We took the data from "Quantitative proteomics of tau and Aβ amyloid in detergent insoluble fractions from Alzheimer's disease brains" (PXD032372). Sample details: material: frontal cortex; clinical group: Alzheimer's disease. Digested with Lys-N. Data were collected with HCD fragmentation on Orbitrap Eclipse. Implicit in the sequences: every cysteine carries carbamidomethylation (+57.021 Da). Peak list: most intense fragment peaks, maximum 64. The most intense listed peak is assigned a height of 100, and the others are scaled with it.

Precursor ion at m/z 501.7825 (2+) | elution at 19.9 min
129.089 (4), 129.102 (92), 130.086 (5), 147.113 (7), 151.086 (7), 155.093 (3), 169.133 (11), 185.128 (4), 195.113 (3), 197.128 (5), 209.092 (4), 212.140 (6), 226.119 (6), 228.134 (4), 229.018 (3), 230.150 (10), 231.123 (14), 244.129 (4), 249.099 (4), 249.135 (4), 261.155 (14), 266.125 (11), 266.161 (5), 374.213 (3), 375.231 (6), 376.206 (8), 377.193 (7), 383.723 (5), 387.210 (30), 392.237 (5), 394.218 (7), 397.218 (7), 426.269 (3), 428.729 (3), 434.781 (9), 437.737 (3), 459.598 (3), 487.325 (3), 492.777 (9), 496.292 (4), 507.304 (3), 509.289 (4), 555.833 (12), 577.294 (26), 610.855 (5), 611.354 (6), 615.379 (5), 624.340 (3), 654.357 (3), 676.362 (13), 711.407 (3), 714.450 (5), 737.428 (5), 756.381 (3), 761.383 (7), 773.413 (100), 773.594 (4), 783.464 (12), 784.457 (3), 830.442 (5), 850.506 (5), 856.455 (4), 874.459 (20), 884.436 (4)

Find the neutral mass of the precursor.
M = (m/z − 1.00728) × 2 = 1001.550 Da.

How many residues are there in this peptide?
Residues: 9.

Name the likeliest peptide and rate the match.
KTPVSDRVT (prob. 99%)

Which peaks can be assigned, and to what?
212.140 -> b2-18; 230.150 -> b2; 375.231 -> y3; 387.210 -> y7^2+; 426.269 -> b4; 428.729 -> y8-18^2+; 437.737 -> y8^2+; 492.777 -> prec-18^2+; 577.294 -> y5; 654.357 -> int(PVSDRV); 676.362 -> y6; 756.381 -> y7-17; 773.413 -> y7; 856.455 -> y8-18; 874.459 -> y8
Probably mixed in: KHQPGGGKVQIINK (3+, m/z 501.96): 147.113 -> y1; 261.155 -> y2; 266.161 -> b2; 394.218 -> b3; 487.325 -> y4; 615.379 -> y5; 714.450 -> y6